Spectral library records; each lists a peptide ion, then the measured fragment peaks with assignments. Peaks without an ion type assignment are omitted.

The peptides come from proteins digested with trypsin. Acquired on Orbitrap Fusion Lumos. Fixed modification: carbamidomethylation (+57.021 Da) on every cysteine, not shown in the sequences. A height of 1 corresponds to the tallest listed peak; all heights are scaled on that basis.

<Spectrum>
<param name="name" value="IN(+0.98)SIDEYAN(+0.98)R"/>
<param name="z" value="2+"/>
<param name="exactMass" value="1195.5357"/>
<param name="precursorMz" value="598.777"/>
<mz>136.076 159.077 175.119 187.072 201.124 203.067 217.082 229.119 245.078 273.120 298.141 316.152 361.185 411.225 524.249 635.280 653.291 750.307 751.295 768.318 881.402 950.422 968.433 1065.454 1083.460</mz>
<intensity>0.11 0.03 0.37 0.04 0.34 0.04 0.05 0.43 0.05 0.03 0.24 0.22 0.10 0.03 0.27 0.05 0.38 0.03 0.03 1.00 0.22 0.03 0.93 0.10 0.67</intensity>
<ion>"imm. Y" "internal-AN(+0.98)-CO" "y1" "internal-AN(+0.98)" "a2" "internal-N(+0.98)S" "internal-DE-CO" "b2" "internal-DE" "y2-NH3" "b3-H2O" "b3" "y3" "b4-H2O" "y4" "y5-H2O" "y5" "y6-H2O" "y6-NH3" "y6" "y7" "y8-H2O" "y8" "y9-H2O" "y9"</ion>
</Spectrum>
Conf.: 99%